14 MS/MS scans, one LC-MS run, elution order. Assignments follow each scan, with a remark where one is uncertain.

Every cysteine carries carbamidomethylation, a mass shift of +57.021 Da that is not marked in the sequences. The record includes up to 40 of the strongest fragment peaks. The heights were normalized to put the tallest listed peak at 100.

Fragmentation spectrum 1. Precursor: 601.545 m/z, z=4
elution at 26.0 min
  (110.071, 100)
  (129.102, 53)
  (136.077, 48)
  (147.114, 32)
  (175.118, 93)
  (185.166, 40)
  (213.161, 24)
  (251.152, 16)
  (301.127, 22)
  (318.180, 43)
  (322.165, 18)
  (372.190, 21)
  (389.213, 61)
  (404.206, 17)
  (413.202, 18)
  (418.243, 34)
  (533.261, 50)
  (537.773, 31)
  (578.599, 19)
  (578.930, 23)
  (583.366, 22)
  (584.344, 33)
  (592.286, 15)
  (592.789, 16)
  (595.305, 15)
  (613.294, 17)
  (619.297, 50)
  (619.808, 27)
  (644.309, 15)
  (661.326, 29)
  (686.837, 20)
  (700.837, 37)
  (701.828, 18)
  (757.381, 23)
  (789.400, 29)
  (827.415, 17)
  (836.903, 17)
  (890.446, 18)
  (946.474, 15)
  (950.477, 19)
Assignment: RMTSHPVHQYYLTGAQDGSVR (prob. 99%)
Elemental formula: C103H159N33O32S
Peak identities:
ion	m/z
immonium H	110.071
y1	175.118
y5	533.261
b10^2	619.297
immonium Y	136.077
b11^2	700.837
y4	418.243
b9^2	537.773
y8	789.400
y6	661.326
b12^2	757.381
y6-H2O^2	322.165
b10^3	413.202
y9	890.446
b5	613.294
b14-H2O^2	827.415
b8	946.474
y6-NH3	644.309

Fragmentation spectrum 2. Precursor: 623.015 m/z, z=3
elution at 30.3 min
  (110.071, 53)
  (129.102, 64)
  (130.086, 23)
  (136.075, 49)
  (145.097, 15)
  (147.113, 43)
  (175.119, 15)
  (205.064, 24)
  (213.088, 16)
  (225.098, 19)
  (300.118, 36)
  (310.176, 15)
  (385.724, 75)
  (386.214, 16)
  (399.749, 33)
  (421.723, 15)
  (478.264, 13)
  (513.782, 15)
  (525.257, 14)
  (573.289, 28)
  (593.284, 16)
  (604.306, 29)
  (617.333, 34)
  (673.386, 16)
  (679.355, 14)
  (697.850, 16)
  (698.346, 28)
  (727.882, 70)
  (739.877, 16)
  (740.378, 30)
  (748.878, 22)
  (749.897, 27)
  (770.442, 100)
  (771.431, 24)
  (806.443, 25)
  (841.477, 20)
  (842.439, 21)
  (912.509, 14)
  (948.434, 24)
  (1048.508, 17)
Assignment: KKVDNADLAAAPGLEQVK (prob. 85%); else something else (prob. 15%)
Elemental formula: C81H139N23O27
Peak identities:
ion	m/z
y7	770.442
y7^2	385.724
b2^2	129.102
y1	147.113
prec-NH3^3	617.333
y1-NH3	130.086
y8	841.477
y6	673.386
b10^2	513.782
y9	912.509
b9^2	478.264

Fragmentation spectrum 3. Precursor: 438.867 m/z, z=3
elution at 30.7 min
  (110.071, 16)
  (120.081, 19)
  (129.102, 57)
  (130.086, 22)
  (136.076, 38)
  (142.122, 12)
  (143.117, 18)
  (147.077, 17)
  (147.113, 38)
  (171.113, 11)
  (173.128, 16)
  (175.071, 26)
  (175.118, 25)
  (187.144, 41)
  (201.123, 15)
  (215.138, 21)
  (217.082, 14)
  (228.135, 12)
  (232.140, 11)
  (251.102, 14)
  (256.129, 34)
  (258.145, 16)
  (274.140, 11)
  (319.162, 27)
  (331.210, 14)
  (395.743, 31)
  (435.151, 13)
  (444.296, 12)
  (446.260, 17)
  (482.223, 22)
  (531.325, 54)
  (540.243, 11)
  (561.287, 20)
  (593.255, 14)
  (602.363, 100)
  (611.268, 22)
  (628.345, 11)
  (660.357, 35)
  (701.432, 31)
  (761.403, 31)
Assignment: AM(ox)DTLGVEYGDK (prob. 90%)
Elemental formula: C55H87N13O22S
Peak identities:
ion	m/z
y1-H2O	129.102
y1	147.113
immonium Y	136.076
y3	319.162
y4	482.223
y1-NH3	130.086
y5	611.268
y5-H2O	593.255
b4	435.151
y10-NH3^2	540.243
Looks chimeric with: LTVDGLEK/2 at m/z 437.75, with b2 215.138, y4 446.260, y5 561.287, y6 660.357, y7 761.403

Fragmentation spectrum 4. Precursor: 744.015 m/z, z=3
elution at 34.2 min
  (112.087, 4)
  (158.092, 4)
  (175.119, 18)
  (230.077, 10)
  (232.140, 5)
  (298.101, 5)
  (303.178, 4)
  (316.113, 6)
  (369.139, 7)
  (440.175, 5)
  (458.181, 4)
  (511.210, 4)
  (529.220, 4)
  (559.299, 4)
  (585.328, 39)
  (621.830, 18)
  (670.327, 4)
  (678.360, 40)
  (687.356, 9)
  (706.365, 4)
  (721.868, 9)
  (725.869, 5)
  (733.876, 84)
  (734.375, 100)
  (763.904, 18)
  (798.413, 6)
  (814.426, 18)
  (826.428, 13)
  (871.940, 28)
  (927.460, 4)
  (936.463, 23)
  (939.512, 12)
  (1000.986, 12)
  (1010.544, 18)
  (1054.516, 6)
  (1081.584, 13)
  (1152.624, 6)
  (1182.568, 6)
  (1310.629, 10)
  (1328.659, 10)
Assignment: DNEEDTGLNPGRDSVTNQIR (prob. 90%)
Elemental formula: C88H144N30O38
Peak identities:
ion	m/z
y16^2	871.940
y17^2	936.463
y14^2	763.904
y11^2	621.830
y15^2	814.426
y1	175.119
y18^2	1000.986
b2	230.077
y17-H2O^2	927.460
immonium R-NH3	112.087
y1-NH3	158.092

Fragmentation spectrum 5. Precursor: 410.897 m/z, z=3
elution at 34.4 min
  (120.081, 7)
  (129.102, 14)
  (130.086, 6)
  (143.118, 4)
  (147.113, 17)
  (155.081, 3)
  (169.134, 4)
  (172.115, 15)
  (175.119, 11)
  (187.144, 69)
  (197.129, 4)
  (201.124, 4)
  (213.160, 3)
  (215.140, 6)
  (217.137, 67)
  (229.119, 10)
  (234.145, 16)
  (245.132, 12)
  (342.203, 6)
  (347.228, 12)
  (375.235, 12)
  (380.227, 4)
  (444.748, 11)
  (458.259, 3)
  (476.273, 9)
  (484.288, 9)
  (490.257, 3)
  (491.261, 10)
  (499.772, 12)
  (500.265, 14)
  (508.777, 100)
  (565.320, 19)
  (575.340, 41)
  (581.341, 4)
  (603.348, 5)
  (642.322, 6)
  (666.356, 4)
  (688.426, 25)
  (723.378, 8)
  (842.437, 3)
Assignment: TIQERLDSLR (prob. 99%)
Elemental formula: C51H91N17O18
Peak identities:
ion	m/z
y8^2	508.777
a2	187.144
y9^2	565.320
y8-NH3^2	500.265
y3	375.235
y8-H2O^2	499.772
y7^2	444.748
y1	175.119
internal LD	229.119
b2	215.140
y5	603.348
internal SL	201.124
y6^2	380.227
b2-H2O	197.129
y4	490.257

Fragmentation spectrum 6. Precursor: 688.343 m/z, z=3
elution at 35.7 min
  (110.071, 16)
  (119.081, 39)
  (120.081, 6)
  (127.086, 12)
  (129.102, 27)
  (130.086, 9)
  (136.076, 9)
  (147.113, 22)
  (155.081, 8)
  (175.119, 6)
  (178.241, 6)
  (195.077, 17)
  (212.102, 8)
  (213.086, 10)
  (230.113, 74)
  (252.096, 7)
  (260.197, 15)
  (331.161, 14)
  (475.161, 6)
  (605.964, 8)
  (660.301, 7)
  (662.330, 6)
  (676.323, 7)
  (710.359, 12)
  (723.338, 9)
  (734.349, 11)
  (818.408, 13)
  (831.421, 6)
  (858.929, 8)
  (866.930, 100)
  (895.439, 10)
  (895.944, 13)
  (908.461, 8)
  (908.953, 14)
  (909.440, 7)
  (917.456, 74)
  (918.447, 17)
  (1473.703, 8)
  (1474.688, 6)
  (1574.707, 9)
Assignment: TQTPSETRDISISEEEIK (prob. 90%)
Elemental formula: C85H143N23O36
Peak identities:
ion	m/z
y15^2	866.930
y16^2	917.456
b2	230.113
y1-H2O	129.102
y1	147.113
y2	260.197
b3	331.161
y14^2	818.408
y6	734.349
b2-NH3	213.086
y1-NH3	130.086
b2-H2O	212.102

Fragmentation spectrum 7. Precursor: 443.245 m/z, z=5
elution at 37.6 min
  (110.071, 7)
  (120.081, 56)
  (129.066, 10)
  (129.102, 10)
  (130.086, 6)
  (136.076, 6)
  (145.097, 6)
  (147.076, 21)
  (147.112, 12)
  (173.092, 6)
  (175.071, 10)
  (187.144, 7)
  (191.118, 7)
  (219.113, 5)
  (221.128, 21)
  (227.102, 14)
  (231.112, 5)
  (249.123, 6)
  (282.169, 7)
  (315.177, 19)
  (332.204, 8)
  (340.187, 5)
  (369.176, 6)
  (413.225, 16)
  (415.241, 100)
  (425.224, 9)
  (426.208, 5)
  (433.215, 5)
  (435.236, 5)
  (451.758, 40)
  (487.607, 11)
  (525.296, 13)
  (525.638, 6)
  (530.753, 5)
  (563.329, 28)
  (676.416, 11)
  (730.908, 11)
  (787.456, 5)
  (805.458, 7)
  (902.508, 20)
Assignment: ATFAFTLGSAHTPGRPPRVTK (prob. 60%); else something else (prob. 40%)
Peak identities:
ion	m/z
immonium F	120.081
y17-H2O^2	902.508
y15^3	525.296
y1	147.112
y14^3	487.607
y14^2	730.908
y1-H2O	129.102
immonium H	110.071
y1-NH3	130.086
b2	173.092
a2	145.097
y15^2	787.456

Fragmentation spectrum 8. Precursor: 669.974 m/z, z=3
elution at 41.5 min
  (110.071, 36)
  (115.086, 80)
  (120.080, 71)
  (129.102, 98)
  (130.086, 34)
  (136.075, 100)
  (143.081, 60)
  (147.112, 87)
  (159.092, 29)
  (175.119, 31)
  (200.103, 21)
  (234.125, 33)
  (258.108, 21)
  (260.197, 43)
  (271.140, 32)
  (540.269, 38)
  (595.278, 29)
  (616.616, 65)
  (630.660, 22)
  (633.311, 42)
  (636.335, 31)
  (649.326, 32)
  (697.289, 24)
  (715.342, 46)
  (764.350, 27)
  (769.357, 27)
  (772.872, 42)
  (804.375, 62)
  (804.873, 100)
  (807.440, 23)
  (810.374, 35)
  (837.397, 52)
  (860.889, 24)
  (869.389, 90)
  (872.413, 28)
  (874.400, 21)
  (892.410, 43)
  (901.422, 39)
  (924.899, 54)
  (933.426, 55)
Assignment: AAQEANRDLM(ox)QDMEELK (prob. 99%)
Elemental formula: C80H134N24O32S2
Peak identities:
ion	m/z
y13^2	804.873
y1-H2O	129.102
y14^2	869.389
y1	147.112
a2	115.086
b2	143.081
y15^2	933.426
y15-NH3^2	924.899
y14-CH4SO^2	837.397
y7	892.410
y2	260.197
y13-CH4SO^2	772.872
y15-CH4SO^2	901.422
y1-NH3	130.086
y5	649.326
b3	271.140
y12^2	769.357
y6	764.350
y14-NH3^2	860.889
y7-H2O	874.400
internal AQ	200.103
internal QE	258.108

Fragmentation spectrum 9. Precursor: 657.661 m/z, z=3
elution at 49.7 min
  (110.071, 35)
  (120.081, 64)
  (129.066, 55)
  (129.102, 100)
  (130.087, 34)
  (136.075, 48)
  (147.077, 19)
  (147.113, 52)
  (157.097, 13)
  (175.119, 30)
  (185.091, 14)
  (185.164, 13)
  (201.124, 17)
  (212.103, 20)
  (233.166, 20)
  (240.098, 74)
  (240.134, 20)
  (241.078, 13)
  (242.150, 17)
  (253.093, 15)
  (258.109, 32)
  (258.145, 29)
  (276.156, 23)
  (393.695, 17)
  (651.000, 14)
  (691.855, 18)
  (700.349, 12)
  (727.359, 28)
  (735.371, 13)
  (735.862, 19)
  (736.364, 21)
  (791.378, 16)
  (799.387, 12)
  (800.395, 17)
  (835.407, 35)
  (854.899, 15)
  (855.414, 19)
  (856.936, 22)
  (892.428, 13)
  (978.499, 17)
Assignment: KDTSITQGPSFAYGELEK (prob. 60%); else something else (prob. 40%)
Peak identities:
ion	m/z
y1-H2O	129.102
immonium F	120.081
y1	147.113
immonium Y	136.075
y1-NH3	130.087
y2-H2O	258.145
b14^2	727.359
y2	276.156
y16-H2O^2	855.414
y7-H2O	791.378

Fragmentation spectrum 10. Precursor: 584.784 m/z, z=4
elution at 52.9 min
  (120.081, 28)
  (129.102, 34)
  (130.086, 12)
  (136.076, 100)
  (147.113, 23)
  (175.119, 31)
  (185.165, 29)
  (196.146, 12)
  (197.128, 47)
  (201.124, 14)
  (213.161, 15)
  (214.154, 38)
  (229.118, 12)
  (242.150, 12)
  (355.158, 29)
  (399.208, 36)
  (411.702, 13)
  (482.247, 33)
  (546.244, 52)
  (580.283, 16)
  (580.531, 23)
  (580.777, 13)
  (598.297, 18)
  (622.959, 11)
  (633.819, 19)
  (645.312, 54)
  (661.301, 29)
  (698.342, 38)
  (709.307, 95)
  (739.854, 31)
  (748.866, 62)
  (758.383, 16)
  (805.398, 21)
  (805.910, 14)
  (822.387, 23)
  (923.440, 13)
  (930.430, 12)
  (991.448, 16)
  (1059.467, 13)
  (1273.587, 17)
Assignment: QLLDDEERITAETLYM(ox)SHR (prob. 99%)
Elemental formula: C98H158N28O36S
Peak identities:
ion	m/z
immonium Y	136.076
y5	709.307
b13-H2O^2	748.866
y5-CH4SO	645.312
y4	546.244
b12-H2O^2	698.342
a2	214.154
y3	399.208
y4-CH4SO	482.247
y1	175.119
y16^3	661.301
y5^2	355.158
y6	822.387
prec-NH3^4	580.531
b14-H2O^2	805.398
b11-H2O^2	633.819
b10-H2O^2	598.297
y16^2	991.448
prec-H2O^4	580.283
internal LD-CO	201.124
y6^2	411.702
y7	923.440
prec-NH3^4 13C	580.777
internal LD	229.118
b2	242.150
y15^3	622.959

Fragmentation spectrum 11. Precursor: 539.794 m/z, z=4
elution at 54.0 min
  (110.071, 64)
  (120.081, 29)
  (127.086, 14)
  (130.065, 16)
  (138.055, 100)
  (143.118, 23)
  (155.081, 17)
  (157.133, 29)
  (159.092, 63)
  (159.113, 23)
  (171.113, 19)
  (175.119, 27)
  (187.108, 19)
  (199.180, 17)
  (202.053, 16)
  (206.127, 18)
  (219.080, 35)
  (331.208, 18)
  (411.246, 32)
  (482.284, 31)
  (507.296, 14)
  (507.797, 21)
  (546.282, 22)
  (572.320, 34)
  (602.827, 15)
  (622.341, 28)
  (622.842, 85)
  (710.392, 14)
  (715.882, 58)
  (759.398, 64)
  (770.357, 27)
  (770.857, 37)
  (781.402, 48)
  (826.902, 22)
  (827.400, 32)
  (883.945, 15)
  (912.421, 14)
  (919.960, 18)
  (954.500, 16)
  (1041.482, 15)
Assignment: GQLRLEQEHLLEDIAHVR (prob. 90%)
Elemental formula: C93H154N30O29
Peak identities:
ion	m/z
immonium H	110.071
b13^2	781.402
y3	411.246
y4	482.284
y1	175.119
b9^2	546.282
y3^2	206.127
b8	954.500
b10^2	602.827
y6	710.392

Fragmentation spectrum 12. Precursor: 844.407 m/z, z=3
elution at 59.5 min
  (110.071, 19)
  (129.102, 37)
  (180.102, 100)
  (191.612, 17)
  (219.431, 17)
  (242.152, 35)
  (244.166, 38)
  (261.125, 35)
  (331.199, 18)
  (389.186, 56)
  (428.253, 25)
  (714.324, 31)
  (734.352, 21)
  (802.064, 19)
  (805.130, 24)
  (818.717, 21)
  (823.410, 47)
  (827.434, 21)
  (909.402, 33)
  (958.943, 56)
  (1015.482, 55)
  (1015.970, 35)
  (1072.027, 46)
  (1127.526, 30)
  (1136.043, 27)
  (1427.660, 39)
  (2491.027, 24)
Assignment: LM(ox)QLIVENFPSYRDEAEFEGK (prob. 90%)
Elemental formula: C113H171N27O37S
Peak identities:
ion	m/z
y16^2	958.943
b3	389.186
y17^2	1015.482
y18^2	1072.027
y12	1427.660
y1-H2O	129.102
internal QL	242.152
b2	261.125
y15^2	909.402
y12^2	714.324
y19-NH3^2	1127.526
y19^2	1136.043

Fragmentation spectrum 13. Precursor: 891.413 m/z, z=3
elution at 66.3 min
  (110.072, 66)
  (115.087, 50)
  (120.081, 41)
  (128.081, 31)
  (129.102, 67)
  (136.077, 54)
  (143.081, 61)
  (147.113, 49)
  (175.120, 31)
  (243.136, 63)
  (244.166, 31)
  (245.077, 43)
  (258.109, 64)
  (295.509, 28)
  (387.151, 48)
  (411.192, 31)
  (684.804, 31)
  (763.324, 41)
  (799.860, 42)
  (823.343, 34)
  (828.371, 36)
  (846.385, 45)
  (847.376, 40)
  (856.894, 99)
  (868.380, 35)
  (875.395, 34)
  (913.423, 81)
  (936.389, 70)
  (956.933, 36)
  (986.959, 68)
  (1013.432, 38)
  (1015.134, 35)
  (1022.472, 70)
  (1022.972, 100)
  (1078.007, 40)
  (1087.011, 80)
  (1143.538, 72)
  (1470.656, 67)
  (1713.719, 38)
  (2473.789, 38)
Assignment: AADELEAFLGGGAPGSRHPGGGDYEEL (prob. 90%)
Elemental formula: C115H170N32O42
Peak identities:
ion	m/z
y21^2 13C	1022.972
y19^2	913.423
y22^2	1087.011
y23^2	1143.538
y21^2	1022.472
y9	936.389
y20^2	986.959
y14	1470.656
immonium H	110.072
b3	258.109
y2-H2O	243.136
b2	143.081
immonium Y	136.077
a2	115.087
b4	387.151
internal DE	245.077
y16^2	799.860
immonium F	120.081
b8	847.376
y17^2	828.371

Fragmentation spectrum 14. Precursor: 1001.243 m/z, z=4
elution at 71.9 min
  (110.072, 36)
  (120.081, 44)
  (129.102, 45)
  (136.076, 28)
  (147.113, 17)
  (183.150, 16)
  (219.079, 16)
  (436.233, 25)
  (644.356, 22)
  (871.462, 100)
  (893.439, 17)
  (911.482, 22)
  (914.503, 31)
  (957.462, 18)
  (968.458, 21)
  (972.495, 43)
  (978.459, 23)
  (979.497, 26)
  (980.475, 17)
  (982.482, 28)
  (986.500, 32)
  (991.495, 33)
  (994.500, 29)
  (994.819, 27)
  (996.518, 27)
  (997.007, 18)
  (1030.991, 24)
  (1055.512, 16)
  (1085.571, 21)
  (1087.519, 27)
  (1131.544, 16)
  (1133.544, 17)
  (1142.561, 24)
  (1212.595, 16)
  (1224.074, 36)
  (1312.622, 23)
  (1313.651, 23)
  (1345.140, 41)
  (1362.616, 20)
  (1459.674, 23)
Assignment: RM(ox)ISSYVGENAEFERQFLSGELEVELTPQGTLAER (prob. 60%); else something else (prob. 40%)
Peak identities:
ion	m/z
y8	871.462
immonium F	120.081
y9	972.495
b23^2	1345.140
b21^2	1224.074
immonium Y	136.076
b18^2	1087.519
y8^2	436.233
b17^2	1030.991
prec-NH3^4	997.007
b16^2	957.462

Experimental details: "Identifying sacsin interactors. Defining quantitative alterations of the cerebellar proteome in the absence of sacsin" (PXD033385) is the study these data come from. Species listed for the study: Homo sapiens and Mus musculus. The study asks what sacsin, the protein lost in the neurodegenerative ataxia ARSACS, does in neurons. Endogenous sacsin was immunoprecipitated from SH-SY5Y cells differentiated into neurons, with SACS knockout cells as the negative control, to find its interactors. Label-free proteomics compared cerebella of 5-month-old Sacs knockout and wild-type mice (3 each, each injected twice). Experimental condition: strain: C57BL/6; material: cerebellum; genotype: Sacs knockout; extract: whole tissue lysate (8 M urea); method: Orbitrap Exploris 480. The peptides result from digestion with trypsin. Tandem mass spectra were obtained by HCD.